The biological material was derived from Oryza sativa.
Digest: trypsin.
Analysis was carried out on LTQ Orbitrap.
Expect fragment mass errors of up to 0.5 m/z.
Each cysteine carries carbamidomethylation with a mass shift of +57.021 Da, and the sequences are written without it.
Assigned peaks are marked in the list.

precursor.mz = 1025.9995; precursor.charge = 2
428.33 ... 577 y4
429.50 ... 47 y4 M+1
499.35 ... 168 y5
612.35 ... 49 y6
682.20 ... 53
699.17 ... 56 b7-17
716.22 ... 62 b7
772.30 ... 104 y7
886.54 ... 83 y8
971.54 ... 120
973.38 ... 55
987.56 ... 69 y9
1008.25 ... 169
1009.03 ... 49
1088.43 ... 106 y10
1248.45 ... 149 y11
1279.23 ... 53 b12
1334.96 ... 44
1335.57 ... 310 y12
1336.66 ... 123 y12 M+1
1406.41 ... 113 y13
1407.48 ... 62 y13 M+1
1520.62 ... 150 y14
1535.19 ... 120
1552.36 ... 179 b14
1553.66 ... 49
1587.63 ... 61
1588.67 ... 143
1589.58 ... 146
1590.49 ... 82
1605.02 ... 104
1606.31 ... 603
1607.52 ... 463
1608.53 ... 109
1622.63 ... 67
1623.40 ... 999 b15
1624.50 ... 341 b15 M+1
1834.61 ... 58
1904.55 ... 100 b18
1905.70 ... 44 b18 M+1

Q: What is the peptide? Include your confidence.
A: MNVVSNASCTTNCLAPLAK
How sure: 99%

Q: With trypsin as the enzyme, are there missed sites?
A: It has none.

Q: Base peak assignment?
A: Ion: b15. m/z: 1623.40. Corresponds to the first 15 residues (MNVVSNASCTTNCLA), charge 1+.

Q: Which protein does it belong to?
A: Glyceraldehyde-3-phosphate dehydrogenase (Os06g0666600, A0A0P0X033), residues 221 to 239 (not unique: other genes encoding it, 2).